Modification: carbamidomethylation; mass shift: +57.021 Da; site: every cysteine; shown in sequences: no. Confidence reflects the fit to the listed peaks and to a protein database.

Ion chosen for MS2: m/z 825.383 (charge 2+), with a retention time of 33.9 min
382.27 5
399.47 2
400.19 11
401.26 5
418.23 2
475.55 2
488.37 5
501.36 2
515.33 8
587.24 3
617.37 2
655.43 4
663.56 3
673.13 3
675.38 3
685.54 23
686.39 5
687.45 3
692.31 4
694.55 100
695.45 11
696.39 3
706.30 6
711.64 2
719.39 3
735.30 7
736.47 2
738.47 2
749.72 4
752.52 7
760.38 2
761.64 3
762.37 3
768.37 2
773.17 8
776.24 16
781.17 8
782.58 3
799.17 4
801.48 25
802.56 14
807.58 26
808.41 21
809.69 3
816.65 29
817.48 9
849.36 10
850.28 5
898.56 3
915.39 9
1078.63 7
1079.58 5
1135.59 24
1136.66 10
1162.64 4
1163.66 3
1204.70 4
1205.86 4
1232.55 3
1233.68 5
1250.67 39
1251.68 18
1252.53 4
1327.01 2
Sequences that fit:
1) VYHN(+0.98)GYNPSENNIK (99%)
PTMs: deamidation on N4; Molecular formula: C72H104N20O25; Theoretical neutral mass: 1648.7481 Da; Explained intensity: 68%; Backbone bonds with an ion: 9 of 13; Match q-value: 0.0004; Protein match: SPbeta prophage-derived glycosyltransferase SunS (sunS, O31986); Position in protein: 217-230; Neutral mass: 1648.751 Da
Labelled peaks:
b3-H2O	382.27
b3	400.19
y4	488.37
b4	515.33
y5	617.37
y12-H2O^2+	685.54
y12^2+	694.55
b6	735.30
b6 iso1	736.47
y13^2+	776.24
y7	801.48
y7 iso1	802.56
precursor-H2O^2+	816.65
b7	849.36
b7 iso1	850.28
y8-NH3	898.56
y8	915.39
y9	1078.63
y9 iso1	1079.58
y10	1135.59
y10 iso1	1136.66
b10	1162.64
b10 iso1	1163.66
y11-H2O	1232.55
y11-NH3	1233.68
y11	1250.67
y11 iso1	1251.68

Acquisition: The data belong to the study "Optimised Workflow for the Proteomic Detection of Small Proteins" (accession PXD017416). Species: Bacillus subtilis subsp. subtilis str. 168. Conditions of this sample: strain: 168 trp+; material: cells; extract: trypsin digest; method: LTQ Orbitrap Elite, CID. The enzyme used for digestion was trypsin. Fragmented using CID. Low-resolution MS/MS; allow 0.5 m/z on fragment masses.